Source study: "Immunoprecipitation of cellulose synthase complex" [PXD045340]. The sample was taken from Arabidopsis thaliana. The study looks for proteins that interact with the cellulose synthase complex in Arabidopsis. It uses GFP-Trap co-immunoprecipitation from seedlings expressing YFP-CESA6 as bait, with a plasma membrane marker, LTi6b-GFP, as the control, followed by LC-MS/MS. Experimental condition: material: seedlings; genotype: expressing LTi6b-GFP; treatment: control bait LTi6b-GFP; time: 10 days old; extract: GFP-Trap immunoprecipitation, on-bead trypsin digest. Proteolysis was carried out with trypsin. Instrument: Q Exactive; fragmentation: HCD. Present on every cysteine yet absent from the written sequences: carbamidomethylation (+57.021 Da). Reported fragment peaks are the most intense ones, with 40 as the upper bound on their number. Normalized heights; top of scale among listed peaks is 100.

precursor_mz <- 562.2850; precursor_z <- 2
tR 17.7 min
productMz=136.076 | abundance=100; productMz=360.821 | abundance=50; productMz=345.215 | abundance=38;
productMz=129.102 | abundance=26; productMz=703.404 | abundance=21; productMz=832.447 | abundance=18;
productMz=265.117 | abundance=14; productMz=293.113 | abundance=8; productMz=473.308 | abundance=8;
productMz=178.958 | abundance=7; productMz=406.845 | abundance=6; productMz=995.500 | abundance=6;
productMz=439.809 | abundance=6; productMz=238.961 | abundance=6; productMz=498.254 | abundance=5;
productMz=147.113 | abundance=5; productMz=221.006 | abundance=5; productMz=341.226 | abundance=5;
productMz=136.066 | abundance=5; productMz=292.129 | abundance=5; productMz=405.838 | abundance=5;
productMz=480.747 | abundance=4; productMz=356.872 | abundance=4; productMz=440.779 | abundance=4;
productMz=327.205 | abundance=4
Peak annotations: y1+ at 147.113, y3+ at 345.215, y4+ at 473.308, y6+ at 703.404, y7+ at 832.447, y8+ at 995.500, y8++ at 498.254, b3+ at 292.129, y1-H2O+ at 129.102, y3-H2O+ at 327.205, YE-CO internal at 265.117, YE internal at 293.113, Y immonium at 136.076
Leading candidate: GAYETEKPTK 99%
Mods: none
Mass error: -0.2 ppm
Matched intensity: 71%
Bond coverage: 6 of 9